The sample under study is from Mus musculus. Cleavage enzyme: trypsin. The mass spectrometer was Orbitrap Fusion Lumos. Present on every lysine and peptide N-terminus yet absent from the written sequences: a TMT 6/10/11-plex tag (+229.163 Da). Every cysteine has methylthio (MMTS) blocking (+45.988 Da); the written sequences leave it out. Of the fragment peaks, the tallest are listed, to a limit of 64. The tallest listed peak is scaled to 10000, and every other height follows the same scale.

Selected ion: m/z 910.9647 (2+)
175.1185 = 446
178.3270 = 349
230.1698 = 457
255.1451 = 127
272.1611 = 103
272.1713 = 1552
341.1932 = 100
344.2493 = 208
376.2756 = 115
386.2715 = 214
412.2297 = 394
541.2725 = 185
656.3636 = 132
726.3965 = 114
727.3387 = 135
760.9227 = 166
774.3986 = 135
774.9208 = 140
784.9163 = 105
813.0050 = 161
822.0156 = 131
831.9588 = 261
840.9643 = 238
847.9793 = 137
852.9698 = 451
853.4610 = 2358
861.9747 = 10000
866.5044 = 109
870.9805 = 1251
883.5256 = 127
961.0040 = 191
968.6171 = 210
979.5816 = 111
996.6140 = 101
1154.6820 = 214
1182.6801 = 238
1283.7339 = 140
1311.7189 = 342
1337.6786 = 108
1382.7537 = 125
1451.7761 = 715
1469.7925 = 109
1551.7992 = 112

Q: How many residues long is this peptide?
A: 13 amino acid residues.

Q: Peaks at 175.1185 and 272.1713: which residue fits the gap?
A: Observed 97.0528, residue mass 97.0528, matched to proline (P).

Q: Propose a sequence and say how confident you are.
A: RIQQQLGEEAS(ph)PR
Est. probability: 99%

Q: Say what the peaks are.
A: 175.1185 y1, 272.1713 y2, 386.2715 b1, 883.5256 b5, 996.6140 b6, 1182.6801 b8, 1311.7189 b9, 656.3636 b9^2, 1382.7537 b10, 255.1451 y2-NH3, 341.1932 y3-H3PO4, 412.2297 y4-H3PO4, 541.2725 y5-H3PO4, 727.3387 y7-H3PO4, 1337.6786 y12-H3PO4, 866.5044 b5-NH3, 979.5816 b6-NH3, 1451.7761 b11-H3PO4, 726.3965 b11-H3PO4^2, 774.9208 b12-H3PO4^2, 968.6171 a6, 1154.6820 a8, 861.9747 prec-H3PO4^2, 230.1698 cleaved tag

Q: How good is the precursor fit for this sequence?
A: With a calculated m/z of 910.9645, the error comes to +0.2 ppm.

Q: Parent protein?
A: Rho guanine nucleotide exchange factor 40 (Arhgef40, Q3UPH7), residues 949 to 961.

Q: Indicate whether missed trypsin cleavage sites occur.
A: The chain stayed uncut after R1, which makes 1.

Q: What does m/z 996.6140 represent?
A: The peak at m/z 996.6140 belongs to b6, i.e. the first 6 residues (RIQQQL), charge 1+.